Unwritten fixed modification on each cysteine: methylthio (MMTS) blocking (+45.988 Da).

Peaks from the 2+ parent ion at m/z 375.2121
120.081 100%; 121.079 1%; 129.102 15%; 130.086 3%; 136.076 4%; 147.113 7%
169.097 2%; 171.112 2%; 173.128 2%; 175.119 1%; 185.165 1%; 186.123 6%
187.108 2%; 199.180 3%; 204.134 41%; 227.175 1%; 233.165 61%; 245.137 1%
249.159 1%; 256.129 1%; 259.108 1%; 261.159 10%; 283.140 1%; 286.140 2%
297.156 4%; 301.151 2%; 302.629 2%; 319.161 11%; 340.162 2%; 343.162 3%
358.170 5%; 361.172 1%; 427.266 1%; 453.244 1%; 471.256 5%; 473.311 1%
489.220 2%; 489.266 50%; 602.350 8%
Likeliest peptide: FIIGDGK
Conf.: strong
Mods: none
Calculated monoisotopic mass: 748.4119 Da
Bonds covered: 5 of 6
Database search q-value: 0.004
From protein: Reticulon-like protein (AXG93_2727s1290, A0A176VCV6)
Protein positions: 210-216
Species: Marchantia polymorpha
Neutral mass: 748.410 Da
Marked peaks: Imm-F (120.081), a2 (233.165), y5 (489.266), y2 (204.134), y1-H2O (129.102), y3 (319.161), b2 (261.159), y6 (602.350), y1 (147.113), y2-H2O (186.123), y4-H2O (358.170), y5-H2O (471.256), int II-CO (199.180), y1-NH3 (130.086), int IGDG (343.162), int IG (171.112), y3-H2O (301.151), y2-NH3 (187.108), int IGD (286.140), int II (227.175), y5++ (245.137)

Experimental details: The origin of the sample is Marchantia polymorpha. Proteolytic enzyme: trypsin. Recorded with HCD fragmentation (instrument: Orbitrap Exploris 480).